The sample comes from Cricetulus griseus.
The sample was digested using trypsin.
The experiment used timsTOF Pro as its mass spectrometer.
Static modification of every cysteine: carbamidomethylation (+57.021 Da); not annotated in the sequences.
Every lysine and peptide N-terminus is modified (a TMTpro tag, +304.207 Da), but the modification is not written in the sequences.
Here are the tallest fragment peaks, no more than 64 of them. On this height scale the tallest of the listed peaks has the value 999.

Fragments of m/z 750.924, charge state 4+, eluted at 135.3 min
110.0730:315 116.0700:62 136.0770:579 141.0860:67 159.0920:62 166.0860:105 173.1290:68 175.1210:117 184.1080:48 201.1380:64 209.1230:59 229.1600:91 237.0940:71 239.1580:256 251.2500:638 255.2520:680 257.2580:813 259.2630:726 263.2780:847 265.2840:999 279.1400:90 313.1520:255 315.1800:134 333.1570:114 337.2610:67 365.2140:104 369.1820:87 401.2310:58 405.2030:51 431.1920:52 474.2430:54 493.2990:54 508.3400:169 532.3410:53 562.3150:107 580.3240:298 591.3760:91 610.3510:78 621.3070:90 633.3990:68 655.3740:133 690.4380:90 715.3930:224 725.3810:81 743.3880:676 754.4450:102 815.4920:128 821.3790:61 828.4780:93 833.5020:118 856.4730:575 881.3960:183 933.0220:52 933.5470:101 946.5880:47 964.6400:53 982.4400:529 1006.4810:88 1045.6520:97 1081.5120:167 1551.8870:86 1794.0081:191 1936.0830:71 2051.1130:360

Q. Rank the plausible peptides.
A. {"NITLSLVANPSHLEAADPVVM[Oxidation]GK": "99%"}

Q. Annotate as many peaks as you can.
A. immonium H at 110.0730, y2 at 508.3400, b2 at 532.3410, y3-CH4SO at 591.3760, b3 at 633.3990, y3 at 655.3740, y4 at 754.4450, b5-H2O at 815.4920, b5 at 833.5020, b15²⁺ at 933.0220, y6-NH3 at 933.5470, b6 at 946.5880, b7 at 1045.6520, b12 at 1551.8870, b14 at 1794.0081, b16 at 1936.0830, b17 at 2051.1130

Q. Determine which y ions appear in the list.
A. y2, y3 and y4.

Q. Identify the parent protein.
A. 2-oxoglutarate dehydrogenase complex component E1 (H671_1g1694, A0A061IPE2), residues 394 to 416 (shared; other genes: 2).

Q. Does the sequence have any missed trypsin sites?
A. Zero missed sites.